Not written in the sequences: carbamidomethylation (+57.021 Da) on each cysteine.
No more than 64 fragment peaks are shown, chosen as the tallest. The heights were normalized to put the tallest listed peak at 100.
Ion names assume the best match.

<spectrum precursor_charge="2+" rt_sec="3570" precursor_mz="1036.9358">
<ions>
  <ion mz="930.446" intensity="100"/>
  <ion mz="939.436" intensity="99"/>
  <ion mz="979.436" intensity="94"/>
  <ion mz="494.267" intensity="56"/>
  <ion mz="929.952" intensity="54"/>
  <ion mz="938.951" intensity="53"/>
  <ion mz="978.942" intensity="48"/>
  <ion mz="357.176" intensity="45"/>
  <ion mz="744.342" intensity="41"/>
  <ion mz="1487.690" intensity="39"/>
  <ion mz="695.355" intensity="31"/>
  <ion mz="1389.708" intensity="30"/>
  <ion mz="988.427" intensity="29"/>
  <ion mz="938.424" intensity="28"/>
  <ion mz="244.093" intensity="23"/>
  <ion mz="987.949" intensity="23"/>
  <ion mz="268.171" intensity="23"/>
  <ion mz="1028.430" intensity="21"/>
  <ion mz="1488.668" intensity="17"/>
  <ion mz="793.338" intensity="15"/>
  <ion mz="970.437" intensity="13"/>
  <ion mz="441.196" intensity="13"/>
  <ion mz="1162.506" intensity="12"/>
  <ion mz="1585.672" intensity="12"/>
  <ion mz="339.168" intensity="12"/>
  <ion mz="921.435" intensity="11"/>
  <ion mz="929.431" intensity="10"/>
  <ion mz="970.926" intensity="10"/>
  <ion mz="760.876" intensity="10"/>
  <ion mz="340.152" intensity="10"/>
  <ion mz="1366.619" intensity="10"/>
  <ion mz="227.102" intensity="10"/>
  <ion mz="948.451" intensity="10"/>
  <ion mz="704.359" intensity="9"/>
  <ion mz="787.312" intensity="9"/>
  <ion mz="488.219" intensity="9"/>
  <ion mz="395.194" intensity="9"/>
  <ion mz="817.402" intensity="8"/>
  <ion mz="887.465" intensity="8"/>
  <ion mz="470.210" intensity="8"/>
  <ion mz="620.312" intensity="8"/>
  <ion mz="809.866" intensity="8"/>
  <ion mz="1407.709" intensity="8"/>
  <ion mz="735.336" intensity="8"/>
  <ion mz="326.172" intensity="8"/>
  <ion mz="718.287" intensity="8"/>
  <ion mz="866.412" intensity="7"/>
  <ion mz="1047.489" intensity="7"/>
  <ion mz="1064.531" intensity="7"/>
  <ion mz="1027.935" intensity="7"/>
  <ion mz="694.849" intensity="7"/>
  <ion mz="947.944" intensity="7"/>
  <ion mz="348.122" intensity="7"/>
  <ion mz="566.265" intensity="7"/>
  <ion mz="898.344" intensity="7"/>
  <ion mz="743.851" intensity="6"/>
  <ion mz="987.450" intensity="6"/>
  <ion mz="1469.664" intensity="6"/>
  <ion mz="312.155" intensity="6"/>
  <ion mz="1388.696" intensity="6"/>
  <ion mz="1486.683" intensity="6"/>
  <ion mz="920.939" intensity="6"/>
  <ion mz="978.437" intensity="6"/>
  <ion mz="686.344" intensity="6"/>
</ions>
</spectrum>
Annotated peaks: 268.171: y2 +SR[Label:13C(6)], 494.267: y4 +PE, 718.287: y6 +GS[Phospho], 793.338: y13++, 244.093: b2 +QD, 357.176: b3 +I, 488.219: b4 +M, 620.312: y6-H3PO4, 787.312: y7-H3PO4, 1047.489: y9-H3PO4, 1162.506: y10-H3PO4, 1487.690: y13-H3PO4, 744.342: y13-H3PO4++, 809.866: y14-H3PO4++, 866.412: y15-H3PO4++, 339.168: b3-H2O, 340.152: b3-NH3, 470.210: b4-H2O, 987.949: parent-H3PO4++, 1027.935: parent-H2O++, 1028.430: parent-NH3++, 326.172: internal PEV, 441.196: internal PEVD
Best hit: QDIMPEVDK[Label:2H(4)]QS[Phospho]GS[Phospho]PESR[Label:13C(6)]
ID confidence: 99%
Elemental formula: C71[13C]6H125[2H]4N23O37P2S; Precursor error: +0.1 ppm; Share of listed intensity explained: 33%; Backbone bonds with an ion: 6 of 16; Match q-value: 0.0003; Source protein: Nuclear receptor coactivator 7 (NCOA7, Q8NI08); Location: 490-506; Precursor neutral mass: 2071.857 Da; Residues whose order the peaks leave open: Q1-D2, P5-S11, G12-S13, P14-E15, S16-R17

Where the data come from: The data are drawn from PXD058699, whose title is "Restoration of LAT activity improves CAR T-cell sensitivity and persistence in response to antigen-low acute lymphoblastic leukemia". organism=Homo sapiens. Recorded for this sample: strain: Jurkat (CD22BBz CAR clone) co-incubated with NALM6; material: cells; time: 15 min co-incubation; extract: phosphopeptides (TiO2 and Fe-NTA enrichment); fraction: high pH fraction 5. Enzyme: trypsin. Mass spectrometer Q Exactive HF-X, fragmentation HCD.